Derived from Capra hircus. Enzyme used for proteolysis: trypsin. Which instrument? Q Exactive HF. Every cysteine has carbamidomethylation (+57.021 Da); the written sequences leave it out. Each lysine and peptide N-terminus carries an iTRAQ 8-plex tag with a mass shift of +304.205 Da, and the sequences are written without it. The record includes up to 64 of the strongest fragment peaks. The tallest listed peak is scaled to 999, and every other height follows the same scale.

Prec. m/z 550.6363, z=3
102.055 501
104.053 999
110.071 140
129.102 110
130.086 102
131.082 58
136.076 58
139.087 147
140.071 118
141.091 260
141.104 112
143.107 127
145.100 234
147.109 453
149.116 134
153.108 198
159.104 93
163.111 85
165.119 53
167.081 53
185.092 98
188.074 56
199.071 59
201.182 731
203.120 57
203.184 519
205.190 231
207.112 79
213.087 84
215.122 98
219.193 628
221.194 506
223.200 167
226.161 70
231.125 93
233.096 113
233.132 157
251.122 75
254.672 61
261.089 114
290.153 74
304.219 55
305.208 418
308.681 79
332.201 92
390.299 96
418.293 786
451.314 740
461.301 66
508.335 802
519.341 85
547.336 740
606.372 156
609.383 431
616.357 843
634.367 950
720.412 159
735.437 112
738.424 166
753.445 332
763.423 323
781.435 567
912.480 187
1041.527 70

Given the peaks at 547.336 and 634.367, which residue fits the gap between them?
The spacing of 87.031 matches serine (S), whose residue mass is 87.032.

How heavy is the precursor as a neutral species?
1648.887 Da [(m/z − 1.00728) × 3].

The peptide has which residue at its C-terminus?
K (lysine).

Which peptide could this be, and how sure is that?
LESFMETGK
Confidence: confident, 99%

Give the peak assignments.
451.314: y1
226.161: y1^2
508.335: y2
254.672: y2^2
609.383: y3
738.424: y4
418.293: b1
547.336: b2
634.367: b3
781.435: b4
912.480: b5
720.412: y4-18
616.357: b3-18
763.423: b4-18
390.299: a1
519.341: a2
606.372: a3
753.445: a4
233.096: internal ME-28
261.089: internal ME
102.055: imm. E
104.053: imm. M
305.208: cleaved tag

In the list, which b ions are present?
b1, b2, b3, b4 and b5.

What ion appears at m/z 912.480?
For m/z 912.480, the assignment is b5: the first 5 residues (LESFM), charge 1+.